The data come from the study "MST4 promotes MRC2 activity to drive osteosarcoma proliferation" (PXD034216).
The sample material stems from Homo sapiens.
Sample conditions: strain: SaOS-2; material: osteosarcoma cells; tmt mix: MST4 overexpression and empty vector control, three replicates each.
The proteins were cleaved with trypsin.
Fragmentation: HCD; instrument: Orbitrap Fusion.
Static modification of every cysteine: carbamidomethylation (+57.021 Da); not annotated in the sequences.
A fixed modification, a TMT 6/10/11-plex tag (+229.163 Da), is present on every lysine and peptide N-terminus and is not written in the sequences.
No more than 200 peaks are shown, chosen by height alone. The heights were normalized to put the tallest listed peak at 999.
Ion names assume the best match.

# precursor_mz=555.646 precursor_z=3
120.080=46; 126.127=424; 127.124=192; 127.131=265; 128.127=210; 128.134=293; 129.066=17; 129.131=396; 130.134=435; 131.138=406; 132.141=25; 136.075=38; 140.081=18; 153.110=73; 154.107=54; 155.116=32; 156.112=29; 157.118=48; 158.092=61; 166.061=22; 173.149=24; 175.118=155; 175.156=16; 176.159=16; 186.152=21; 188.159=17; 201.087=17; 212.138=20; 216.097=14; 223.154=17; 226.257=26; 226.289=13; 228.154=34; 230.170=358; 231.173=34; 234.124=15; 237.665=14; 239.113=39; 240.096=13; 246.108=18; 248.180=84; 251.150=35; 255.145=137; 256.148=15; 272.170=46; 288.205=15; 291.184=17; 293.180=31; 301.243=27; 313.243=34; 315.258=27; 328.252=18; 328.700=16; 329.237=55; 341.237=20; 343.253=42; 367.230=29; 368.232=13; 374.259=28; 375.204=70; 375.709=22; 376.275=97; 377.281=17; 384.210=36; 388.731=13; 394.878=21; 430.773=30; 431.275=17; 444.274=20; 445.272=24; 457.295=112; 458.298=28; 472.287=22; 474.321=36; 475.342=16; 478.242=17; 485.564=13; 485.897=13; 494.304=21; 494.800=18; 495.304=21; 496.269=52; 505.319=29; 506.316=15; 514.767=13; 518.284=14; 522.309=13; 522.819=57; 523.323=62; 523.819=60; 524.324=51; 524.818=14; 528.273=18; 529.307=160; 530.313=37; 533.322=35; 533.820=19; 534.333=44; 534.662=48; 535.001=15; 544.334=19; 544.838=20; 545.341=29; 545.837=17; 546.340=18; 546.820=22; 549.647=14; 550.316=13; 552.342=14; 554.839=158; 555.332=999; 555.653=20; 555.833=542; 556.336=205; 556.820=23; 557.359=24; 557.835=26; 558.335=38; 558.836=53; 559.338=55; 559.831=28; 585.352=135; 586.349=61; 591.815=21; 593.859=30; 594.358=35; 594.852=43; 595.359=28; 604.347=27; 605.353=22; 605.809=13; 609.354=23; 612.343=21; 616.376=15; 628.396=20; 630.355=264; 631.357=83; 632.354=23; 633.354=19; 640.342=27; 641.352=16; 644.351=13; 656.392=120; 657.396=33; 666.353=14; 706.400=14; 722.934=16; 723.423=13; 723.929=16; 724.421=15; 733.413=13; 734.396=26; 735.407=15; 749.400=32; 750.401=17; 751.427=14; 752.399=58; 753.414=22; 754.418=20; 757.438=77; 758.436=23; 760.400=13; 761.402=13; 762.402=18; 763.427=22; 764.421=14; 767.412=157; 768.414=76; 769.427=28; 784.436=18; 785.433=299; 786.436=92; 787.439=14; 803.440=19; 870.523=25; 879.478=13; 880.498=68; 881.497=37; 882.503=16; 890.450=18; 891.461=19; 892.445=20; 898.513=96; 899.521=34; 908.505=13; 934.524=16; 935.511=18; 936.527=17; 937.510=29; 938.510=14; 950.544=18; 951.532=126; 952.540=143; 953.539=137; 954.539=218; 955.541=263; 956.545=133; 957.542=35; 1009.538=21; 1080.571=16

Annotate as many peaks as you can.
175.118 [y1 +R] | 272.170 [y2 +P] | 472.287 [y4 +SL] | 529.307 [y5 +G] | 630.355 [y6 +T] | 767.412 [y7 +H] | 384.210 [y7(2+)] | 880.498 [y8 +L] | 1009.538 [y9 +E] | 1080.571 [y10 +A] | 329.237 [b1 +V] | 457.295 [b2 +Q] | 585.352 [b3 +Q] | 656.392 [b4 +A] | 785.433 [b5 +E] | 898.513 [b6 +L] | 158.092 [y1-NH3] | 255.145 [y2-NH3] | 612.343 [y6-H2O] | 749.400 [y7-H2O] | 375.204 [y7-H2O(2+)] | 496.269 [y9-H2O(2+)] | 301.243 [a1] | 557.359 [a3] | 628.396 [a4] | 757.438 [a5] | 870.523 [a6] | 549.647 [precursor-H2O(3+)] | 246.108 [internal TGS] | 230.170 [intact tag] | 126.127 [tag reporter] | 127.124 [tag reporter] | 127.131 [tag reporter] | 128.127 [tag reporter] | 128.134 [tag reporter] | 129.131 [tag reporter] | 130.134 [tag reporter] | 131.138 [tag reporter] | 132.141 [tag reporter+i] | 231.173 [intact tag+i] | 256.148 [y2-NH3+i] | 375.709 [y7-H2O(2+)+i] | 458.298 [b2+i] | 530.313 [y5+i] | 631.357 [y6+i] | 657.396 [b4+i] | 750.401 [y7-H2O+i] | 758.436 [a5+i] | 768.414 [y7+i] | 786.436 [b5+i] | 787.439 [b5+2i] | 881.497 [y8+i] | 882.503 [y8+2i] | 899.521 [b6+i]

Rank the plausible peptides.
1. VQQAELHTGSLPR	0.99

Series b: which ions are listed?
b1, b2, b3, b4, b5 and b6.

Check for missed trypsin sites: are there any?
Zero.

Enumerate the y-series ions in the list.
y1, y2, y4, y5, y6, y7, y8, y9 and y10.